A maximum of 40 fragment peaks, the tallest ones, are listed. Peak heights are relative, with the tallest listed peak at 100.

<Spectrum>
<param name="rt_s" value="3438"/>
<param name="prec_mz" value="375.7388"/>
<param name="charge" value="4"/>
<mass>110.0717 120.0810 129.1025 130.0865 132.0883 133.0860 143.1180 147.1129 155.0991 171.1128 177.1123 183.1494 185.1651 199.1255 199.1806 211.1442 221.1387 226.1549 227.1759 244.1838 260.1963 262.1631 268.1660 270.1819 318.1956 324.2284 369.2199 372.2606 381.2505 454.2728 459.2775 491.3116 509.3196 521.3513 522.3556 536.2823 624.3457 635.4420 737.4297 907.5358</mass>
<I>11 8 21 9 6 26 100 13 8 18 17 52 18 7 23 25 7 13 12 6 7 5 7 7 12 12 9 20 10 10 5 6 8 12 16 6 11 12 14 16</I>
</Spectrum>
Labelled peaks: 147.11 (y1 +K), 372.26 (y3 +PK), 509.32 (y4 +H), 624.35 (y5 +D), 737.43 (y6 +L), 369.22 (y6^2+), 907.54 (y8 +GL), 454.27 (y8^2+), 171.11 (b2 +GI), 268.17 (b3 +P), 381.25 (b4 +I), 129.10 (y1-H2O), 130.09 (y1-NH3), 491.31 (y4-H2O), 143.12 (a2), 183.15 (internal-IP-CO), 199.18 (internal-IL-CO), 211.14 (internal-IP), 226.15 (internal-PK), 227.18 (internal-IL), 270.18 (internal-LVG), 324.23 (internal-IPI), 110.07 (H immonium)
Peptide call: GIPILVGLLDHPKK (very strong, 99%)
Chemical formula: C71H122N18O17
Calculated monoisotopic mass: 1498.9235 Da
Precursor error: +1.7 ppm
Bond coverage: 9 of 13
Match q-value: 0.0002

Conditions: Species in the dataset: Homo sapiens and Mus musculus. The study profiles the proteome of exosomes and exomeres from cancer cell lines, tissue explants, plasma and other bodily fluids to find pan-exosome markers and cancer-specific exosomal protein biomarkers. Sample details: strain: 4T1 (breast cancer cell line); material: exosomes from cell culture supernatant; extract: sequential ultracentrifugation, tryptic digest. Enzyme: trypsin. MS2 fragmentation method: HCD.